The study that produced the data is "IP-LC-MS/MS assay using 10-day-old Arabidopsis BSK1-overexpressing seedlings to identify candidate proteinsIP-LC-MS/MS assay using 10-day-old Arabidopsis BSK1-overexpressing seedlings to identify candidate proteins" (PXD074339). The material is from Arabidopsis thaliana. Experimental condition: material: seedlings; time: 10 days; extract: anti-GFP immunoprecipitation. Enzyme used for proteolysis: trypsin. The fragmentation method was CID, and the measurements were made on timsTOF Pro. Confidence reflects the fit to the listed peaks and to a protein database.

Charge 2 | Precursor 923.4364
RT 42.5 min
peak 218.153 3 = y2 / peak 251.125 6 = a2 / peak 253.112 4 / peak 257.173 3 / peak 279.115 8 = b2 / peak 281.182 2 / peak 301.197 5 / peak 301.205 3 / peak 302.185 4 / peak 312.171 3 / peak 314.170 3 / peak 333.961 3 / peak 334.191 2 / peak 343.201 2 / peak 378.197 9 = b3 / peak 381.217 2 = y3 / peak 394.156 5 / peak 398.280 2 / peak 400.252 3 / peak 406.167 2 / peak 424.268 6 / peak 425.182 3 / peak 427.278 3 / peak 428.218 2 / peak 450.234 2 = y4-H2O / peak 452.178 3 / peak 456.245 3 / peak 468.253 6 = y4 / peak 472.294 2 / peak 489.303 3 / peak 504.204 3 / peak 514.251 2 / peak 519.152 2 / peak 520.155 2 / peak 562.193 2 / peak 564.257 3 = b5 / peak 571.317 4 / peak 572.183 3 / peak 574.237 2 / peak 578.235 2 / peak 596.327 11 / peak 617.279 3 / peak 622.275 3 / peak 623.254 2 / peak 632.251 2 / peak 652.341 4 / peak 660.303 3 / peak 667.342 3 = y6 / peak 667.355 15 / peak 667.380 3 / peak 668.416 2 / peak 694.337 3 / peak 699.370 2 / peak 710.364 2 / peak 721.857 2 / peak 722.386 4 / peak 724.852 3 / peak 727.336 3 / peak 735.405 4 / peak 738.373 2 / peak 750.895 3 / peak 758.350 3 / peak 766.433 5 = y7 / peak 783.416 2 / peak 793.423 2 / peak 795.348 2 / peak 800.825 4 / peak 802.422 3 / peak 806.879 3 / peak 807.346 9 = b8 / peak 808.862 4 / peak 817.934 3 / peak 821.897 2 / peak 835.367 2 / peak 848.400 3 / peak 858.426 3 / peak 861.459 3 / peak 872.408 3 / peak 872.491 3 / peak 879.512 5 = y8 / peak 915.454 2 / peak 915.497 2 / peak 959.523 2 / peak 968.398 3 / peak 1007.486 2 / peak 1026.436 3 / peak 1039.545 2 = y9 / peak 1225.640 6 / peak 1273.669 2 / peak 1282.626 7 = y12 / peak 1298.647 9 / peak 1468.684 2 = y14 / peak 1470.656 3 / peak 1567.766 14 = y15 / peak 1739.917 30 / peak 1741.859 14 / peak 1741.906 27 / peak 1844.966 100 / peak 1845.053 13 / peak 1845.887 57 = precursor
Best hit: MFVADGGEC[+57.0215]LVAQSYAK
Probability correct: 0.90
Not ruled out: none found
Modified residues: carbamidomethylation on C9
Formula: C80H124N20O26S2
Theoretical neutral mass: 1844.8437 Da
Share of listed intensity explained: 25%
Bonds covered: 10 of 16
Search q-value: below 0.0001
Order not fixed by the main ion series: M1-F2, A4-D5, G6-E8, A12-Q13, A16-K17